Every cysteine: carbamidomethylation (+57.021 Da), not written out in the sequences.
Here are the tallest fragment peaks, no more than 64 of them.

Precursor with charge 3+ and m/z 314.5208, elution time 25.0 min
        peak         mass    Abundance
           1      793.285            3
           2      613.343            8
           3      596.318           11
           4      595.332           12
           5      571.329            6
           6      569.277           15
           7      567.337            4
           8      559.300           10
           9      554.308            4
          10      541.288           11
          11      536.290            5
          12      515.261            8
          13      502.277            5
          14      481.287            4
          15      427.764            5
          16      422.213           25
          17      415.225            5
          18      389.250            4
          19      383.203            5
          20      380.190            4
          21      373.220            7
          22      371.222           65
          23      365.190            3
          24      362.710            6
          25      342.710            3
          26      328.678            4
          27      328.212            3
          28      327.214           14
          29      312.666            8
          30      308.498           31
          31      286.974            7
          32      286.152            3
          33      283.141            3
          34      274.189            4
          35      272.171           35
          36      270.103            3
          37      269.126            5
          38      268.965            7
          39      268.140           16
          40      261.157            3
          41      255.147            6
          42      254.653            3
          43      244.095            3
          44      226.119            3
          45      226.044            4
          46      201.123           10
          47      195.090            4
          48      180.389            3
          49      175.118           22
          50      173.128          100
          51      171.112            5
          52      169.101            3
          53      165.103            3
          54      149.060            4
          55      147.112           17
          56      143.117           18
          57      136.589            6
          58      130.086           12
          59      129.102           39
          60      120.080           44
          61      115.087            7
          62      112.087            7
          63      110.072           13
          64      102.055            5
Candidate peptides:
#1 SLGLRPGNK - 99%
Mods: none; Molecular formula: C40H72N14O12; Observed mass: 940.541 Da; Residues whose order the peaks leave open: P6-G7
Interpreted peaks: 112.087: imm. R-NH3; 129.102: y1-H2O; 130.086: y1-NH3; 147.112: y1; 173.128: a2; 201.123: b2; 261.157: y2; 269.126: internal PGN; 327.214: internal GLR; 342.710: y6(2+); 362.710: y7-NH3(2+); 415.225: y4; 427.764: y8(2+); 554.308: y5-NH3; 571.329: y5

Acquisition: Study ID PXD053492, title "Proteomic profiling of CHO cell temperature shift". The sample was prepared from Cricetulus griseus. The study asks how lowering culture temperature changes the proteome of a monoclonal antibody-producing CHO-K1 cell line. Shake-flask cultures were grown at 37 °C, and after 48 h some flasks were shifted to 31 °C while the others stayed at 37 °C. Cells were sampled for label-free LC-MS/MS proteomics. Recorded for this sample: strain: CHO-K1 (monoclonal antibody producing); material: cells; medium: SFM-II; treatment: temperature shift to 31 °C. Enzymatic digestion was performed using trypsin. Instrument and fragmentation method: Orbitrap Eclipse, HCD.